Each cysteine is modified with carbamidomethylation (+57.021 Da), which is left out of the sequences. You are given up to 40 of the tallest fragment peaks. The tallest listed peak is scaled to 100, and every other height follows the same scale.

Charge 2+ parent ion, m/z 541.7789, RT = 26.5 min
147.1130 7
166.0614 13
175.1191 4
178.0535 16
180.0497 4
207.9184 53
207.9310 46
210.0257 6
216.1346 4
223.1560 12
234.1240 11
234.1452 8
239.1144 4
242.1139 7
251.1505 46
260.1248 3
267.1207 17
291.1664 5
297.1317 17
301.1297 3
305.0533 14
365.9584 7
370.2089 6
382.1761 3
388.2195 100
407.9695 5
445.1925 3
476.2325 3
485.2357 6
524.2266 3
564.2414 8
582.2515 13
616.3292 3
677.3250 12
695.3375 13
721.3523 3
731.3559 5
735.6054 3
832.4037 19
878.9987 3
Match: LHTDLDPGSK (0.90) / LHTDDLPGSK (0.05)
Mods: none
Molecular formula: C46H75N13O17
Theoretical neutral mass: 1081.5404 Da
Precursor error: +2.6 ppm
Backbone bonds with an ion: 8 of 9
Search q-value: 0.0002
Precursor neutral mass: 1081.543 Da
Stretches of unproven order: L5-D6
Ion assignments (best match): 388.2195 (y4) | 251.1505 (b2) | 832.4037 (y8) | 695.3375 (b6) | 677.3250 (b6-H2O) | 223.1560 (a2) | 234.1452 (y2) | 242.1139 (int(PGS)) | 147.1130 (y1) | 370.2089 (y4-H2O) | 485.2357 (y9++) | 291.1664 (y3) | 731.3559 (y7) | 216.1346 (y2-H2O) | 239.1144 (int(HT)) | 616.3292 (y6) | 476.2325 (y9-H2O++) | 445.1925 (int(TDLD))

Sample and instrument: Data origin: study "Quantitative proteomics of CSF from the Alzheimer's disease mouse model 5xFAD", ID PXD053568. Origin (species): Mus musculus. The sample: material: cerebrospinal fluid. The digest was prepared with trypsin. Measured on Q Exactive HF (HCD).